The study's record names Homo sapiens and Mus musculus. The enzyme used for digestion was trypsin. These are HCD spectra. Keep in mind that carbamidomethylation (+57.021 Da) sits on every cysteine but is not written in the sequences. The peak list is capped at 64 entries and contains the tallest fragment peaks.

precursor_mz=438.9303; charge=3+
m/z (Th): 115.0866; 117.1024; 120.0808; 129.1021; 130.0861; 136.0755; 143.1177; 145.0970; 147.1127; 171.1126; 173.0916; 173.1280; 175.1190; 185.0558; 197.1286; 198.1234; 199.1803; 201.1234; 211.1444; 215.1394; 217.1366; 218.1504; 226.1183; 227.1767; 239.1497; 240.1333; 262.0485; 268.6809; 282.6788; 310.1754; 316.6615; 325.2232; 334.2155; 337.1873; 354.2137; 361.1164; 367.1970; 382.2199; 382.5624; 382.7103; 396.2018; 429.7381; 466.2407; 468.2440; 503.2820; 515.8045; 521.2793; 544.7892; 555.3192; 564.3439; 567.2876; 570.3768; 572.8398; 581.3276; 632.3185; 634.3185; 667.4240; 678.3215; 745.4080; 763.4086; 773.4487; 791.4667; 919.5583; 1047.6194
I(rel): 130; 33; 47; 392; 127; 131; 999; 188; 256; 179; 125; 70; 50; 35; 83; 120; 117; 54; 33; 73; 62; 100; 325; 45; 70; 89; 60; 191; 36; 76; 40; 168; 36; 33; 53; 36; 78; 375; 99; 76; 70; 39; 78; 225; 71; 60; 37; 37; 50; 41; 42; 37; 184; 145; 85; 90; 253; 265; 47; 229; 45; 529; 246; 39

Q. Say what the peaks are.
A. 129.1021 = y1-18, 130.0861 = y1-17, 136.0755 = imm(Y), 143.1177 = a2, 147.1127 = y1, 171.1126 = b2, 197.1286 = int IT-18, 198.1234 = int PQ-28, 199.1803 = int II-28, 211.1444 = int IP, 215.1394 = int IT, 226.1183 = int PQ, 227.1767 = int II, 310.1754 = y2, 354.2137 = int PQK, 367.1970 = y3, 468.2440 = y4, 515.8045 = y9-17^2, 572.8398 = y10^2, 581.3276 = y5, 773.4487 = y7-18, 791.4667 = y7, 919.5583 = y8, 1047.6194 = y9

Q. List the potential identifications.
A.
- GIPQKPIITGYK (confidence 0.99)

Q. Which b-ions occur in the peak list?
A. b2.

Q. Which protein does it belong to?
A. Cell adhesion molecule 3 (CADM3, Q8N126, Homo sapiens), residues 128 to 139 (shared; other genes: 1).

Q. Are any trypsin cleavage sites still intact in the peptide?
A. None were missed.